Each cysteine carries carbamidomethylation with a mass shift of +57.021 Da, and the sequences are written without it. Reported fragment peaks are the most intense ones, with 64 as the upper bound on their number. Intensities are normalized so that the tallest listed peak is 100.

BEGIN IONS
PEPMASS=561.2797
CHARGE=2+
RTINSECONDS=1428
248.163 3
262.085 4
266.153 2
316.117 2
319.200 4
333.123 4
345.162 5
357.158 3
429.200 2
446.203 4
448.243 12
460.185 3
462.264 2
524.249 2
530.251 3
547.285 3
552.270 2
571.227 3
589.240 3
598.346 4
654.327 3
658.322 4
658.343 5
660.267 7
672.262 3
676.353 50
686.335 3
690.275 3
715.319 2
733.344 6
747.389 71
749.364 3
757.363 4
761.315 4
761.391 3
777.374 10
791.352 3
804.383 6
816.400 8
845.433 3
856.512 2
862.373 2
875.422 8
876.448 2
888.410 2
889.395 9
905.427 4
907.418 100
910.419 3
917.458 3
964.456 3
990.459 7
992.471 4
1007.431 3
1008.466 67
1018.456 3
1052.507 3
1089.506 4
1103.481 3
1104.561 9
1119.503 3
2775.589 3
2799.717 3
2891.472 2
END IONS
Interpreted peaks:
* 907.418 = y8
* 747.389 = y7
* 1008.466 = y9
* 676.353 = y6
* 448.243 = y4
* 889.395 = y8-H2O
* 990.459 = y9-H2O
* 345.162 = internal-CAI
* 658.343 = y6-H2O
* 262.085 = internal-TC
* 446.203 = b4
* 319.200 = y3
* 333.123 = internal-TCA
* 357.158 = b3-H2O
* 460.185 = internal-CAID
* 248.163 = y2
* 429.200 = internal-AIDE
* 552.270 = precursor-H2O²⁺
* 316.117 = internal-DEA
Candidate peptides:
  ITCAIDEATK (uncertain)
  ITCALDEATK (uncertain)
Mass alone cannot separate the I and L versions.

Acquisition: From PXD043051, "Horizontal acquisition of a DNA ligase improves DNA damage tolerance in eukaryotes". Taxon: Adineta vaga. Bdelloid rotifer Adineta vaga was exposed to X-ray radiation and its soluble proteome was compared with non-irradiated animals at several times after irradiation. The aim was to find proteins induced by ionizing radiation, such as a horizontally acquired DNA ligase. Recorded for this sample: material: whole animal soluble protein extract. The digest was prepared with trypsin. Note that the instrument was timsTOF Pro.